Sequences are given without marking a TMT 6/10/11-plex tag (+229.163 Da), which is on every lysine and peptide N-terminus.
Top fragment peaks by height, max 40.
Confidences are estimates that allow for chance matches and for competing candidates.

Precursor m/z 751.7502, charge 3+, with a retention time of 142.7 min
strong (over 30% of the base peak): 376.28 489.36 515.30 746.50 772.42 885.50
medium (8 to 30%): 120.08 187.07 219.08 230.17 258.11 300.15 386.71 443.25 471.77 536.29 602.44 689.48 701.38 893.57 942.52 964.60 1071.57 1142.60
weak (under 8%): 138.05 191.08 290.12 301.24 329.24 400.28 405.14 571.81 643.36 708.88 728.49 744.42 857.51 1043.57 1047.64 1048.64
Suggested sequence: VADWALGEAM[+15.9949]AFGSLLK
Confidence: 99%
Modifications: oxidation on M10
Mass error: +0.3 ppm
Explained intensity: 90%
Bond coverage: 16 of 16
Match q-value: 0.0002
Source protein: 2-oxoglutarate dehydrogenase, mitochondrial (Ogdh1, A8JNU6)
Organism: Drosophila melanogaster
Stretches of unproven order: none
Interpreted peaks: 120.08 = imm. F, 187.07 = AD internal, 191.08 = AM[+15.9949]-CO internal, 219.08 = AM[+15.9949] internal, 230.17 = tag ion, 258.11 = GEA internal, 290.12 = AM[+15.9949]A internal, 300.15 = LGE internal, 301.24 = a1, 329.24 = b1, 376.28 = y1, 400.28 = b2, 405.14 = GEAM[+15.9949] internal, 489.36 = y2, 515.30 = b3, 602.44 = y3, 689.48 = y4, 701.38 = b4, 728.49 = y5-H2O, 744.42 = a5, 746.50 = y5, 772.42 = b5, 857.51 = a6, 885.50 = b6, 893.57 = y6, 942.52 = b7, 964.60 = y7, 1043.57 = a8, 1047.64 = y8-CH4SO, 1048.64 = y8-CH4SO isotope, 1071.57 = b8, 1142.60 = b9

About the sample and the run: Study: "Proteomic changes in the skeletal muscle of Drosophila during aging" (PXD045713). The specimen is from Drosophila melanogaster. Conditions of this sample: run type: fraction series; strain: w1118; material: thorax (skeletal muscle), male; mixed conditions: age 1 week and 8 weeks; fraction: 11. Cleaved with trypsin. Which instrument and fragmentation? Orbitrap Fusion and HCD.